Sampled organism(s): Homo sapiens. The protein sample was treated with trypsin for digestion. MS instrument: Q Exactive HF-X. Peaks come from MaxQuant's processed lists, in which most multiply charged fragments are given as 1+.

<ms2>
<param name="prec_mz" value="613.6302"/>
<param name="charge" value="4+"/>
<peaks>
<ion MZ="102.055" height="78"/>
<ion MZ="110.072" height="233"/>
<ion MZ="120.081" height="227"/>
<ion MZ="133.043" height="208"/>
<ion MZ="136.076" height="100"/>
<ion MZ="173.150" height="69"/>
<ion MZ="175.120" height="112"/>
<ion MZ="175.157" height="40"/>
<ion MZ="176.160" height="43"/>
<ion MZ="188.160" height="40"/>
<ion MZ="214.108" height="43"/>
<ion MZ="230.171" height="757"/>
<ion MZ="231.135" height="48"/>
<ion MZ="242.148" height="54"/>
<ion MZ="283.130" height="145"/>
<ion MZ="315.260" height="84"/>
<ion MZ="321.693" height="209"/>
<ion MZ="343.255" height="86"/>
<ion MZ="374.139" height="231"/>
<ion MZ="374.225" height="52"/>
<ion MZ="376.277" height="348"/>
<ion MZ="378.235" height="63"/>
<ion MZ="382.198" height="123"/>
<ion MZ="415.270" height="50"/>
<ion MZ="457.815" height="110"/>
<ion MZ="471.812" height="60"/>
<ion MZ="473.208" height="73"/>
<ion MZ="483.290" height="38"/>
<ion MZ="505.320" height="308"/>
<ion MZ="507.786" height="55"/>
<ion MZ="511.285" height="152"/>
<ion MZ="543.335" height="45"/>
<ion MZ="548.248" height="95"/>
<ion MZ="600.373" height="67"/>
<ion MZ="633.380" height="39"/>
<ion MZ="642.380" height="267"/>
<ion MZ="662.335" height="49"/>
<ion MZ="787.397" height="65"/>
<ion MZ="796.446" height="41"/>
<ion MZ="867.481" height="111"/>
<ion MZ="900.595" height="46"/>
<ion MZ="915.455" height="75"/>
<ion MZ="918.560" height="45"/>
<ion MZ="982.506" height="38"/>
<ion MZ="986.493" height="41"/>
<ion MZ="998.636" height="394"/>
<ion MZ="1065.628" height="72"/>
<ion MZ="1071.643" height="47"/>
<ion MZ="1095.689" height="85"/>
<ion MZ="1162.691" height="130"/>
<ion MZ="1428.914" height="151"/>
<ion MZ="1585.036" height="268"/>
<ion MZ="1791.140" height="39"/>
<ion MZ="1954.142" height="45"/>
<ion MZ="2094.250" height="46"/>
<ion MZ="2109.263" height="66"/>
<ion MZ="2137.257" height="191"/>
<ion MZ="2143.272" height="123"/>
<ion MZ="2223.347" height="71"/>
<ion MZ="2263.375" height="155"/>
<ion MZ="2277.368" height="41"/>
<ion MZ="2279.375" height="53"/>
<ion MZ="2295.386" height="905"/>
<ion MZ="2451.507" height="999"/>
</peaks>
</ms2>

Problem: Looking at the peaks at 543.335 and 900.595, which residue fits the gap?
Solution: The gap is 357.260, which matches lysine (K) with a TMT 6/10/11-plex tag, residue mass 357.258.

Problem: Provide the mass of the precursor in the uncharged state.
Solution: It is 2450.492 Da, since (m/z − 1.00728) × 4 gives that value.

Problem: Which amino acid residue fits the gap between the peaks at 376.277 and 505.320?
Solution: The spacing of 129.043 matches glutamate (E), whose residue mass is 129.043.

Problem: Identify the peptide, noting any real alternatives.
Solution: [TMT6plex]-IAEK[TMT6plex]IVK[TMT6plex]DAYQEK[TMT6plex]
Assignment confidence: 0.99
Also possible: none

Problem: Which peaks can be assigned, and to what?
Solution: 376.28: y1, 505.32: y2, 633.38: y3, 796.45: y4, 867.48: y5, 982.51: y6, 2109.26: y12, 343.26: b1, 543.34: b3, 900.60: b4, 1585.04: b8, 315.26: a1, 2451.51: parent, 102.06: imm E, 136.08: imm Y, 230.17: cleaved tag